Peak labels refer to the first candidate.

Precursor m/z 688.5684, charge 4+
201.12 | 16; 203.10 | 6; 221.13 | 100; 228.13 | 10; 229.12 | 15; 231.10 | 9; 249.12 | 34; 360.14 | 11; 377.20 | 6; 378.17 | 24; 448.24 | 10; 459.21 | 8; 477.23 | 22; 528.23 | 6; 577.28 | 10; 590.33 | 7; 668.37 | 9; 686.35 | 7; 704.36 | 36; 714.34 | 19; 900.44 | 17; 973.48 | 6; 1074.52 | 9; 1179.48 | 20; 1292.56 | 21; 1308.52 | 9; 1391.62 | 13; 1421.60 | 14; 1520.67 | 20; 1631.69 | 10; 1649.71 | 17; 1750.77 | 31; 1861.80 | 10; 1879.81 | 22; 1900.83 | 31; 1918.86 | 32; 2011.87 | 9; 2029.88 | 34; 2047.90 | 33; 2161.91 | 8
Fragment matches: y3 +TEK (377.20) | y4 +A (448.24) | y5 +E (577.28) | y6 +H (714.34) | y8 +SV (900.44) | y9 +C[+305.0682] (1308.52) | y10 +I (1421.60) | y11 +V (1520.67) | y12 +E (1649.71) | y14 +TE (1879.81) | y16 +PA (2047.90) | b2 +TF (249.12) | b3 +E (378.17) | b4 +V (477.23) | b6 +IN (704.36) | y12-18 (1631.69) | y14-18 (1861.80) | y16-18 (2029.88) | b6-18 (686.35) | a2 (221.13) | internal EV-28 (201.12) | internal TE-28 (203.10) | internal IN (228.13) | internal EV (229.12) | internal TE (231.10) | internal TEE (360.14) | internal TEEV (459.21) | internal PATEE (528.23)
Best candidate: TFEVINPATEEVIC[+305.0682]SVHEATEK
Certainty: probable, 90%
PTMs: glutathionylation on C14; Calculated mass: 2750.2415 Da; Matched intensity: 73%; Bond coverage: 14 of 21; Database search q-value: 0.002; Neutral mass: 2750.244 Da

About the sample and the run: Species sampled: Sordaria macrospora. Recorded for this sample: strain: R19027 (wild type); genotype: wild type; genome: PRJNA391581; material: mycelium; time: 7 days; medium: BMM liquid medium; method: trypsin digestion, pH 8. The protein sample was treated with trypsin for digestion.